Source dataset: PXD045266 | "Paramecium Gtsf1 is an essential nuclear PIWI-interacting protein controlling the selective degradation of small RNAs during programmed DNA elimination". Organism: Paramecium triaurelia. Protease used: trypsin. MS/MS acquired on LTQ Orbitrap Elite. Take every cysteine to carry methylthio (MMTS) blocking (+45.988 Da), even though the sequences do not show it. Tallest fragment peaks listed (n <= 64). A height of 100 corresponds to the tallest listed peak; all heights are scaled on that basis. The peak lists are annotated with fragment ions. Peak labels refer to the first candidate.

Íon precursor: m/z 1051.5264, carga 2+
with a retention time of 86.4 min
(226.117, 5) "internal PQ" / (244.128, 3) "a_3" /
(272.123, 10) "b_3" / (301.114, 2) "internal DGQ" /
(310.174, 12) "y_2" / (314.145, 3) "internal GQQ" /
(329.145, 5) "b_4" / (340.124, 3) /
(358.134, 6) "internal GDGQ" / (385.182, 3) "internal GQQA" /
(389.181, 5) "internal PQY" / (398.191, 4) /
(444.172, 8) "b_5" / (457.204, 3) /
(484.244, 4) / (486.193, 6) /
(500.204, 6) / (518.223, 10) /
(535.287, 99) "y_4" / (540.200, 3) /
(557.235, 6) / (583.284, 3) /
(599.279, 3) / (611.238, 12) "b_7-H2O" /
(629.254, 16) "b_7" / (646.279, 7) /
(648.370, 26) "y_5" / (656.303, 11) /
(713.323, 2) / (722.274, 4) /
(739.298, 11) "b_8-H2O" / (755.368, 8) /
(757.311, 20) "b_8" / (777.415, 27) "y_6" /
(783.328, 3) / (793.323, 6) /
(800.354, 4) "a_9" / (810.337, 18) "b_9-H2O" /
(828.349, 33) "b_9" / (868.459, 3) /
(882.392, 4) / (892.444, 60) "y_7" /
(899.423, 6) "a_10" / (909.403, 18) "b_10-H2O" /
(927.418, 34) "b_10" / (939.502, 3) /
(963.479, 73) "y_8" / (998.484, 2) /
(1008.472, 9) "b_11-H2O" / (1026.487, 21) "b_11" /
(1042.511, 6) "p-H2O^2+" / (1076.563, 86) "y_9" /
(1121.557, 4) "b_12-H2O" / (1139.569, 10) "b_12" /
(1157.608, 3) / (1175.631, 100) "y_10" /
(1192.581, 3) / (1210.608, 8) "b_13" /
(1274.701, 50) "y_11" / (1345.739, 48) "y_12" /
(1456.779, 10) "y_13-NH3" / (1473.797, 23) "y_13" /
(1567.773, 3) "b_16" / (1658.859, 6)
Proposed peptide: DGVGDGQQAVVLAN[Deamidated]ELPQYK, probability 0.99
PTMs: deamidation on N14 | Chemical formula: C91H144N24O33 | Calculated monoisotopic mass: 2101.0328 Da | Precursor mass error: +2.6 ppm | Intensity explained: 89% | Measured neutral mass: 2101.038 Da | Order taken from the database: D1-V3, G6-Q7, P17-Q18, Y19-K20